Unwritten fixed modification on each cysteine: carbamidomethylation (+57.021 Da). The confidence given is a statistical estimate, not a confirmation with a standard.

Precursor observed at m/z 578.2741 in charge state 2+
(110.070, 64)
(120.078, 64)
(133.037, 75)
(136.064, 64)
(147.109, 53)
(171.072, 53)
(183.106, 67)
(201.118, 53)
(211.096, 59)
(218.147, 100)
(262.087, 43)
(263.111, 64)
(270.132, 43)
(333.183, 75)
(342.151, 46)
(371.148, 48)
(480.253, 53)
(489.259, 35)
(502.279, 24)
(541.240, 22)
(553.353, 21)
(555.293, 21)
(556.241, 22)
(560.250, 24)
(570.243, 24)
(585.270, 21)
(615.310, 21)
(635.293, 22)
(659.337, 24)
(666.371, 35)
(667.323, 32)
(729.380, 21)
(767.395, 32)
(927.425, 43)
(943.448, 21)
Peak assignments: y2 at 218.147; y3 at 333.183; y4 at 480.253; y7 at 767.395; y8 at 927.425
ID: EVCTSVFDAK
Posterior probability: 99%
PTMs: only the fixed ones
Chemical formula: C49H78N12O18S
Theoretical neutral mass: 1154.5278 Da
Error: +5.1 ppm
Intensity explained: 20%
Bonds covered: 5 of 9
Precursor neutral mass: 1154.534 Da
Order not fixed by the main ion series: E1-V2, T4-V6, A9-K10

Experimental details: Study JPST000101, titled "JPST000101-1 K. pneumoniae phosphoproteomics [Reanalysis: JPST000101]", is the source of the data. The analysed material came from Klebsiella pneumoniae. Sample conditions: extract: phosphopeptide enrichment. Digestion protease: trypsin. Run on TripleTOF 5600.